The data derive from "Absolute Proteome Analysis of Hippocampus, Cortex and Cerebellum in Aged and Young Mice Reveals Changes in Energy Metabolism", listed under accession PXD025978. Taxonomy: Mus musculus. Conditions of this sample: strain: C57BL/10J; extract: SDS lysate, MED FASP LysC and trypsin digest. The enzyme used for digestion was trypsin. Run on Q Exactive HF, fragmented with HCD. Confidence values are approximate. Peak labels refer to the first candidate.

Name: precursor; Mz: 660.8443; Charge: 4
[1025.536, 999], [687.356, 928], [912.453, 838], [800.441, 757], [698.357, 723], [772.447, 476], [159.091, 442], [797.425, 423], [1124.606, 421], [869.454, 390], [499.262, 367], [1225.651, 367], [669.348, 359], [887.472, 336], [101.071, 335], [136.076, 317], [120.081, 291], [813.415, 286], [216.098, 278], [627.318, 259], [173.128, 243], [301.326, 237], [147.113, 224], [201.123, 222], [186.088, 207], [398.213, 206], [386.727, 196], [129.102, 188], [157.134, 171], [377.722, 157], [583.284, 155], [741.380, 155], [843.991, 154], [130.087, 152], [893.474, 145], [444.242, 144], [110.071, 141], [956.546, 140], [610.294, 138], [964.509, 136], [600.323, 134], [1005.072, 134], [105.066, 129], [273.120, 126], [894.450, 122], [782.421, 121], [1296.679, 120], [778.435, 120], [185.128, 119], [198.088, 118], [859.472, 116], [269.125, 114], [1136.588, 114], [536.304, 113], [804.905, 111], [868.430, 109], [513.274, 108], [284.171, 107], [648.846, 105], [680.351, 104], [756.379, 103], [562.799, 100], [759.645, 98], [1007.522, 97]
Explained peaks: y10 (1025.536), b6 (687.356), y9 (912.453), b7 (800.441), y7 (698.357), a7 (772.447), immonium W (159.091), y8 (797.425), y11 (1124.606), b8-18 (869.454), y5 (499.262), y12 (1225.651), b6-18 (669.348), b8 (887.472), immonium Q (101.071), y17(2+) (813.415), internal-SQ (216.098), y6 (627.318), internal-SL-28 (173.128), y1 (147.113), internal-SL (201.123), internal-QG (186.088), y4 (398.213), y1-18 (129.102), y15(2+) (741.380), y1-17 (130.087), b8(2+) (444.242), immonium H (110.071), y6-17 (610.294), b5 (600.323), internal-SQG (273.120), y9-18 (894.450), b7-18 (782.421), y13 (1296.679), internal-SQ-18 (198.088), a8 (859.472), y17-17(2+) (804.905), y18-18(2+) (868.430), y10(2+) (513.274), y2 (284.171), y13(2+) (648.846), y7-18 (680.351), y11(2+) (562.799), b20(2+) (1007.522)
Peptide candidates:
  WRSLGSLSQGSANATVLDVAQTGGHK: strong
Modifications: none
Mass error: +2.5 ppm
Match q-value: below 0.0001
Source protein: Rap guanine nucleotide exchange factor 2 (Rapgef2, Q8CHG7)
Protein positions: 928-953
Precursor neutral mass: 2639.348 Da
Order not fixed by the main ion series: W1-G5, G10-S11, A12-N13